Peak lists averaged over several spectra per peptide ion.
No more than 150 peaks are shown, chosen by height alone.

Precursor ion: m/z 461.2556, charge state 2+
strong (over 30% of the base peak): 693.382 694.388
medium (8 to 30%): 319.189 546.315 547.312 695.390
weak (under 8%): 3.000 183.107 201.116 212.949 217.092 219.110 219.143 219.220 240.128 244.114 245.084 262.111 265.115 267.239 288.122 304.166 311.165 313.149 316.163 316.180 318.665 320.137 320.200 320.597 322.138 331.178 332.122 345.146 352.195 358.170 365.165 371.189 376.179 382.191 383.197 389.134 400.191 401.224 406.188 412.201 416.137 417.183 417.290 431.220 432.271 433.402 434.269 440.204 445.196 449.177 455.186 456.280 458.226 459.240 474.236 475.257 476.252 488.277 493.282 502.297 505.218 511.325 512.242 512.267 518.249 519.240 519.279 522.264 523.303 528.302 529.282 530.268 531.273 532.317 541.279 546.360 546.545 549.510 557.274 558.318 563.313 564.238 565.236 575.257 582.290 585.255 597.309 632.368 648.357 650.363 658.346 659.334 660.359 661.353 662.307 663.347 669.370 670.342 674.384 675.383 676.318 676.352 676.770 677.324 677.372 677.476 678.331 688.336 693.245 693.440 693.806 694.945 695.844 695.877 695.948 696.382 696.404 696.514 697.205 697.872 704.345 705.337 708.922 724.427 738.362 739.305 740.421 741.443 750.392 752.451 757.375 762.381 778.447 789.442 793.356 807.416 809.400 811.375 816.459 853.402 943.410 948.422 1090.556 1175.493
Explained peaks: a2 = 201.116, FN internal = 262.111, y3 = 319.189, b3-H2O = 358.170, b3 = 376.179, y4 = 432.271, IFNI internal = 488.277, y5-H2O = 528.302, y5-NH3 = 529.282, y5 = 546.315, y5 iso1 = 547.312, y6-NH3 = 676.352, y6 = 693.382, y6 iso1 = 694.388, y6 iso2 = 695.390, b6 = 704.345, b6 iso1 = 705.337, b7-H2O = 757.375, y7-NH3 = 789.442
Match: DIFNITAK
Assignment confidence: very strong
Modified residues: none
Elemental formula: C42H68N10O13
Theoretical neutral mass: 920.4967 Da
Stretches of unproven order: D1-I2, A7-K8

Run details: The biological material was derived from Zea mays. Fragmentation | CID.